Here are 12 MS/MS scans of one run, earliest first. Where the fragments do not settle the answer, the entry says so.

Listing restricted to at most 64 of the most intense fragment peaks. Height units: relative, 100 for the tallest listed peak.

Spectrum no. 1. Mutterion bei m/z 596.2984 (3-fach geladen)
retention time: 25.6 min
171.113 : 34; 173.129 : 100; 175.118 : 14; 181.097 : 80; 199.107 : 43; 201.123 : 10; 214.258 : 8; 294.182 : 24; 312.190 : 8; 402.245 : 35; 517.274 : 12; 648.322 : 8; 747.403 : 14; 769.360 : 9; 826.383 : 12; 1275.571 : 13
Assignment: SIPTLPSGAHGHDN[+0.9840]NIR
Confidence: 90%
Annotation:
173.13,a2
181.10,int(PT-H2O)
199.11,int(PT)
402.25,y3
171.11,int(PT-CO)
294.18,int(IPT-H2O)
175.12,y1
1275.57,y12
517.27,y4
826.38,y7
201.12,b2
769.36,y6
312.19,int(IPT)

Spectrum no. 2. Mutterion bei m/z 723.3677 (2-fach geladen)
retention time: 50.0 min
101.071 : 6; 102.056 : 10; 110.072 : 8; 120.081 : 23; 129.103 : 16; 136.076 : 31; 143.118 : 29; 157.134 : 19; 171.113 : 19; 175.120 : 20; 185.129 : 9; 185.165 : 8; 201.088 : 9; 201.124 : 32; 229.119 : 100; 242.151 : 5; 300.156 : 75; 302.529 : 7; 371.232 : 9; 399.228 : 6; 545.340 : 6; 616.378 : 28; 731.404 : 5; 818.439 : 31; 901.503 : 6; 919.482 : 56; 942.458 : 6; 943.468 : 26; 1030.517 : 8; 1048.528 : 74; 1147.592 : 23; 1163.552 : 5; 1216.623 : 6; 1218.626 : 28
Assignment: IDAAERSAGADRGR selected as M+1
Confidence: 55%
Annotation:
229.12,b2
300.16,b3
201.12,a2
943.47,b10 iso1
175.12,y1
102.06,imm E
1216.62,y12
942.46,b10

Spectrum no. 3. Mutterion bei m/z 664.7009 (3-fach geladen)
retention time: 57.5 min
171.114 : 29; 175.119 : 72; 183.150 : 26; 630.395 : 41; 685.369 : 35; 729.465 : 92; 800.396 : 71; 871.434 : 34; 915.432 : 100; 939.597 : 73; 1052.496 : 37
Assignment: RIAEWSGDHPLVVVASVR selected as M+1
Confidence: 90%
Annotation:
915.43,b8
729.47,y7
939.60,y9
175.12,y1
800.40,b7
630.40,y6
1052.50,b9
171.11,int(VA)

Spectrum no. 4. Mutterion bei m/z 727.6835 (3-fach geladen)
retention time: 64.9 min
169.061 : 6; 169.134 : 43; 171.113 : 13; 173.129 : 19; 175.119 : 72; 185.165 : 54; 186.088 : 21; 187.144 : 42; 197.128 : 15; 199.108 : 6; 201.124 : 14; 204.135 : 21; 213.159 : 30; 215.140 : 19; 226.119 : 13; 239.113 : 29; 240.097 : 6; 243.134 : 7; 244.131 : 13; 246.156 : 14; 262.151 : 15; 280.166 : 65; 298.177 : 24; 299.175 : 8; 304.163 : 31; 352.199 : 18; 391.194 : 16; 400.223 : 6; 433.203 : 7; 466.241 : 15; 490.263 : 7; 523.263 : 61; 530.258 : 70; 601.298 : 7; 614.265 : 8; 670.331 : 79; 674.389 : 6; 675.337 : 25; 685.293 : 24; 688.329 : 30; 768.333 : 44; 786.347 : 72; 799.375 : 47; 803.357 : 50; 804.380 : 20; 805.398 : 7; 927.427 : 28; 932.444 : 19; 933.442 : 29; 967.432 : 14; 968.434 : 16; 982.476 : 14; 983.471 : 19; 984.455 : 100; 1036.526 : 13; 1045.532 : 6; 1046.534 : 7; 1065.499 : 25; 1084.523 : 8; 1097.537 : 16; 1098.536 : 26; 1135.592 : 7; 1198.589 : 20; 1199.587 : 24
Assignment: THLM[+15.9949]DATPVTLGQEFGGYAR selected as M+1
Confidence: 90%
Annotation:
984.46,y9
670.33,y6
175.12,y1
786.35,b7
280.17,int(TPV-H2O)
523.26,y5
799.38,y7
768.33,b7-H2O
169.13,int(PV-CO)
187.14,int(TL-CO)
239.11,b2
927.43,y8
1098.54,y10 iso1
1065.50,b10-H2O
1199.59,y11 iso1
685.29,b6
298.18,int(TPV)
186.09,int(GQ)
1198.59,y11
215.14,int(TL)
983.47,b9 iso1
173.13,int(VT-CO)
352.20,b3
1097.54,y10
968.43,y9-NH3 iso1
466.24,y4
197.13,int(PV)
967.43,y9-NH3
246.16,y2
201.12,int(VT)
982.48,b9
171.11,int(LG)
614.27,b5
433.20,b8-H2O++
199.11,int(TP)

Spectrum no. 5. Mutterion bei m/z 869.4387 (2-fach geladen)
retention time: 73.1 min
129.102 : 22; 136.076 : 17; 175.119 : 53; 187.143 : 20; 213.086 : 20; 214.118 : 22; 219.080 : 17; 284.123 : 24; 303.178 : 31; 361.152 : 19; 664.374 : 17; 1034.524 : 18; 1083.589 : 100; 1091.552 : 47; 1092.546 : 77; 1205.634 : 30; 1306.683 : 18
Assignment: AAAM[+15.9949]ATLGFAGVEIDGAR selected as M+1
Confidence: 90%
Annotation:
1092.55,y11 iso1
175.12,y1
1091.55,y11
303.18,y3
214.12,b3
361.15,b4
1034.52,y10

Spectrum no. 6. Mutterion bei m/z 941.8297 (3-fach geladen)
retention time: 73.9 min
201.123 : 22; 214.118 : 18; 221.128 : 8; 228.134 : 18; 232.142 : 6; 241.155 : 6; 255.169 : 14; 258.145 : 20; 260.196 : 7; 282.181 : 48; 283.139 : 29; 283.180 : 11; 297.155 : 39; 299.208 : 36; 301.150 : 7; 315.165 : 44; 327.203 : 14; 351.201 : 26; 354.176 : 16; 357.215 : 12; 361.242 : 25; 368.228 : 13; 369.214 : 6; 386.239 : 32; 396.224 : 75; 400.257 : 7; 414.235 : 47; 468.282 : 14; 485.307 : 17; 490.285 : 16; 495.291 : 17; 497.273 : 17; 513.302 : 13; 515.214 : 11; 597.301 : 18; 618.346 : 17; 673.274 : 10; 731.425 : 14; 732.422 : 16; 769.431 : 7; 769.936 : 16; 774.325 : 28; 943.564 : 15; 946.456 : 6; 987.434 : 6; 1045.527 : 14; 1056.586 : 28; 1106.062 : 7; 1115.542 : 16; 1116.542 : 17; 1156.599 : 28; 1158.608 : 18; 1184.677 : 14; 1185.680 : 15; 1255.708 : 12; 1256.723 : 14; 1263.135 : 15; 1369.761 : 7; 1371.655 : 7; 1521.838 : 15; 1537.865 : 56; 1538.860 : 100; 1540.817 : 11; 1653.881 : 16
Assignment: VSLGGVTSANN[+0.9840]GLDPANAKDPILQETIK
Confidence: 70%
Lower-ranked matches: VSLGGVTSAN[+0.9840]NGLDPANAKDPILQETIK (prob. 15%)
Annotation under the best match:
1538.86,y14 iso1
396.22,b5-H2O
1537.87,y14
282.18,b3-H2O
414.24,b5
315.17,int(AKD)
386.24,a5
283.14,int(PAN)
1056.59,y9
361.24,y3
258.15,int(SLG)
597.30,int(PANAKD)
214.12,int(GGV)
228.13,int(LGG)
1158.61,b24-H2O++
618.35,y5
495.29,b6-H2O
485.31,a6
490.29,y4
354.18,int(PANA)
1185.68,y10 iso1
1184.68,y10
731.43,y6
327.20,int(LGGV)
513.30,b6
357.22,b4
1255.71,y11
769.43,y14++
1369.76,y12
260.20,y2

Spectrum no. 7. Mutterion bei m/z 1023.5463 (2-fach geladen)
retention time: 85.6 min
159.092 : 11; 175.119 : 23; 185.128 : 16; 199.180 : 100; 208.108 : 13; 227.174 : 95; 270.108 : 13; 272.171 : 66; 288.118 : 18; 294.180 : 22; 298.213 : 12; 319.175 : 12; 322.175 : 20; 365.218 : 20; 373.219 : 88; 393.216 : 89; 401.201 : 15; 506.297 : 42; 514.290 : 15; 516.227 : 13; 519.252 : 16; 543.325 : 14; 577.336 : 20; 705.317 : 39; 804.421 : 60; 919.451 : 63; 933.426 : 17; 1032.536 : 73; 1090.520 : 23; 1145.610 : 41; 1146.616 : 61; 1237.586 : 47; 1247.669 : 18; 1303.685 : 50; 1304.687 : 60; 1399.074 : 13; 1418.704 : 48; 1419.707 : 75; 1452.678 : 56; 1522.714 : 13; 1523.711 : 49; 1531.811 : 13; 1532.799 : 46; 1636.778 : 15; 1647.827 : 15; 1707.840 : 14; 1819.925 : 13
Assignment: LIATDLDGTLLDSSSAVTPR selected as M+1
Confidence: 99%
Annotation:
199.18,a2
227.17,b2
373.22,y3
1419.71,y14 iso1
1032.54,y10
272.17,y2
919.45,y9
1146.62,y11 iso1
804.42,y8
1304.69,y13 iso1
1303.69,y13
1418.70,y14
1145.61,y11
175.12,y1
288.12,int(ATD)
185.13,int(IA)
514.29,b5
401.20,int(IATD)
543.33,y5
270.11,int(ATD-H2O)
1531.81,y15
298.21,b3

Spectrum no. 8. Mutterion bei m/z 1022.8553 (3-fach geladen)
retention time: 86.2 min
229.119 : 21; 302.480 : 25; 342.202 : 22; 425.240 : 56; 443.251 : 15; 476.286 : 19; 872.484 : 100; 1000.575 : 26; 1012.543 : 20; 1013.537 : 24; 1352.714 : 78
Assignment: LDLTIATEDHNTPTWEIDKPIADLTSR selected as M+1
Confidence: 55%
Annotation:
872.48,y8
425.24,b4-H2O
1000.58,y9
342.20,b3
229.12,b2
476.29,y4
443.25,b4

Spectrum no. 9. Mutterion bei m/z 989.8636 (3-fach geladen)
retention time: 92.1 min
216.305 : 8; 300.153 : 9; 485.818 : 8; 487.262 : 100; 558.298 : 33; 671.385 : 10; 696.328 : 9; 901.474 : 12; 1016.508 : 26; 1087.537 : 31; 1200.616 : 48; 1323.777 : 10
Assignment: GKAQELKDIVAAVGADTVIADTELAPSQR selected as M+1
Confidence: 85%
Annotation:
487.26,y4
1200.62,y11
558.30,y5
1087.54,y10
1016.51,y9
901.47,y8
671.39,y6
1323.78,b13
300.15,int(IAD)

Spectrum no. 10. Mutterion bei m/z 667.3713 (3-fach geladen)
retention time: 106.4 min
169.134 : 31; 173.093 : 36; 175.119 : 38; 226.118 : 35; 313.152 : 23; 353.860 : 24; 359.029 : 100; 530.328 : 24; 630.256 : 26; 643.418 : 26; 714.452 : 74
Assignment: ATASVPQM[+15.9949]QELIALLIER selected as M+1
Confidence: 90%
Annotation:
714.45,y6
175.12,y1
173.09,b2
226.12,b3-H2O
643.42,y5
630.26,int(PQM[+15.9949]QE)
530.33,y4
313.15,b4-H2O

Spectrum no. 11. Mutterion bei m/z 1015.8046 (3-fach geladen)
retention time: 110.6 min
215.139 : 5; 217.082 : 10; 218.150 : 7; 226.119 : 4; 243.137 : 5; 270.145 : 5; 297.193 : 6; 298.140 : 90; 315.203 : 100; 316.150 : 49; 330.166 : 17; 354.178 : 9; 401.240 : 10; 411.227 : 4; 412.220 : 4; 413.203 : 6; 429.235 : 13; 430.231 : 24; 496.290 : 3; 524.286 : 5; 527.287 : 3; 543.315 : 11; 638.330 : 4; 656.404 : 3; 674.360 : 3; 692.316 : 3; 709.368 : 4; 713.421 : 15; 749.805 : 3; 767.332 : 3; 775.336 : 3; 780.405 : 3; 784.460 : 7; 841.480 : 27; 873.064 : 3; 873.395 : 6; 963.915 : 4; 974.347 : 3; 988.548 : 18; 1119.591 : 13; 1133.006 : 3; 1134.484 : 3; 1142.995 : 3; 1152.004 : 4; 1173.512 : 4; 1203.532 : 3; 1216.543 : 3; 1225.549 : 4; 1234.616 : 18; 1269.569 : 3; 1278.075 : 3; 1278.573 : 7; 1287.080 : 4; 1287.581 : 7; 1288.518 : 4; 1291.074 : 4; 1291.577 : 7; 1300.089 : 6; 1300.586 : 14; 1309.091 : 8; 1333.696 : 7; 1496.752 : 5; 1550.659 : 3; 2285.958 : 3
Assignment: VSELPAGQGLNAATGEYVDM[+15.9949]FGAGIIDPAK and a calcium ion in place of two protons (+37.947 Da), position not fixed by the fragments
Confidence: 35%
Lower-ranked matches: VSELP[+15.9949]AGQGLNAATGEYVDMFGAGIIDPAK plus a calcium ion in place of two protons (+37.947 Da), site not determined (prob. 5%)
Annotation under the best match:
315.20,y3
298.14,b3-H2O
316.15,b3
841.48,y9
430.23,y4
988.55,y10
330.17,int(SEL)
713.42,y7
1300.59,y26-NH3++
1119.59,b12-H2O
429.24,b4
543.32,y5
401.24,a4
217.08,int(SE)
354.18,int(PAGQ)
1309.09,y26++
218.15,y2
784.46,y8
1300.09,y26-H2O++
413.20,y4-NH3
297.19,y3-H2O
243.14,int(EL)
215.14,int(EL-CO)
524.29,int(PAGQGL)
226.12,int(PAG)
411.23,b4-H2O
412.22,y4-H2O
1216.54,y24-NH3++
656.40,y6
767.33,y14-NH3++

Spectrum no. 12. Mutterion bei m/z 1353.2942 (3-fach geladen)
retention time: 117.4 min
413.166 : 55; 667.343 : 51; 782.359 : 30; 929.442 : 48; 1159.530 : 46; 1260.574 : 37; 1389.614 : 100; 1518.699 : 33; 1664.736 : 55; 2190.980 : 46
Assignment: LEKGEATDETGTSITFWPDAEIFQETTEFDYDTLR selected as M+2
Confidence: 60%
Annotation:
1389.61,y11
413.17,int(PDAE)
1664.74,y13
667.34,y5
929.44,y7
1159.53,y9
1260.57,y10
782.36,y6

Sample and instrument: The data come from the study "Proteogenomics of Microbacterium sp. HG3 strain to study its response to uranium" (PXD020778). Origin (species): Microbacterium sp. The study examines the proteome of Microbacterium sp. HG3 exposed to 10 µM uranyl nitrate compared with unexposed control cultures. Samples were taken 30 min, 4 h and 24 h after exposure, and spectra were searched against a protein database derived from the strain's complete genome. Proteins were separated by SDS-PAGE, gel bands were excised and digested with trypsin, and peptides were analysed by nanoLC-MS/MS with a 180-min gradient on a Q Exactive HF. Recorded for this sample: strain: HG3. Protease for the digest: trypsin. Instrument | Q Exactive HF.